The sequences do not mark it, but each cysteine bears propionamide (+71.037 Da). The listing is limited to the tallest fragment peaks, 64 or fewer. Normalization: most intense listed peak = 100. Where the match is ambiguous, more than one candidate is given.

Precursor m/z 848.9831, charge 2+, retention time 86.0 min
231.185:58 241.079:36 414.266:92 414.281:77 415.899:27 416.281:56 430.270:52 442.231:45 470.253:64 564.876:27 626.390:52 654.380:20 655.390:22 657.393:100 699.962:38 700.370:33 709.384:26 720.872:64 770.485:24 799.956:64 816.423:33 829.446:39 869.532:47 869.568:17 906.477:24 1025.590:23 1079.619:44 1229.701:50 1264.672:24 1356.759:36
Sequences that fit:
1. VLQEALCVISGVPGLK (strong)
Molecular formula: C76H133N19O22S; Calculated monoisotopic mass: 1695.9593 Da; Precursor error: -4.5 ppm; Share of listed intensity explained: 38%; Bonds covered: 7 of 15; Source protein: Stalled ribosome sensor GCN1 (GCN1, Q92616); Protein's organism: Homo sapiens
Fragment annotation:
- 657.393: y(7)
- 414.266: y(4)
- 470.253: b(4)
- 626.390: a(6)
- 869.532: y(9)
- 442.231: int(LQEA)
- 1356.759: y(13)
- 770.485: y(8)
- 1025.590: y(10)-H2O
- 654.380: b(6)

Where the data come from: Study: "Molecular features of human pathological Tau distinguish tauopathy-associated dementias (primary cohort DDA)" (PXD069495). The biological source of the sample is Homo sapiens. Sample details: material: cerebral cortex; clinical group: chronic traumatic encephalopathy; extract: sarkosyl-insoluble fraction. The protease here was trypsin. The instrument used was timsTOF Pro.